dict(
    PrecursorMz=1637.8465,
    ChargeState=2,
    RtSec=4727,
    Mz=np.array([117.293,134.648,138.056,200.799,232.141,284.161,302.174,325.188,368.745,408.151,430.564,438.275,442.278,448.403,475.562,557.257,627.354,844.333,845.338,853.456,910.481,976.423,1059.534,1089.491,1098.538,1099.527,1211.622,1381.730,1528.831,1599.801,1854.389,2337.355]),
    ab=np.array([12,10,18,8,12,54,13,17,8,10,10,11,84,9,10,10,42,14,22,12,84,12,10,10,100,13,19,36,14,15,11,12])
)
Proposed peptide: STLITDGSTPINLFNTAFGLLGMGPEGQPLGR
Confidence in the match: good
PTMs: none
Monoisotopic mass: 3273.6704 Da
Precursor error: +2.5 ppm
Protein's organism: Homo sapiens
Neutral mass: 3273.678 Da
Order not fixed by the main ion series: S1-L3, I4-F18, G19-L20, G22-M23, P25-E26, G27-Q28, P29-L30, G31-R32
Assignments: 232.141 = y2; 442.278 = y4; 627.354 = y6; 853.456 = y8; 910.481 = y9; 1098.538 = y11; 1211.622 = y12; 1381.730 = y14; 302.174 = b3; 284.161 = b3-H2O; 325.188 = int PIN; 438.275 = int PINL

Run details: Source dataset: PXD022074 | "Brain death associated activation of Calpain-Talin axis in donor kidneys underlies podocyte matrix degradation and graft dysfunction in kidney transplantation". The sample originates from Homo sapiens. Sample conditions: run type: fraction series; material: kidney cortex biopsy, pooled; fraction: gel slice 05. The peptides result from digestion with trypsin. Note that the instrument was Q Exactive HF.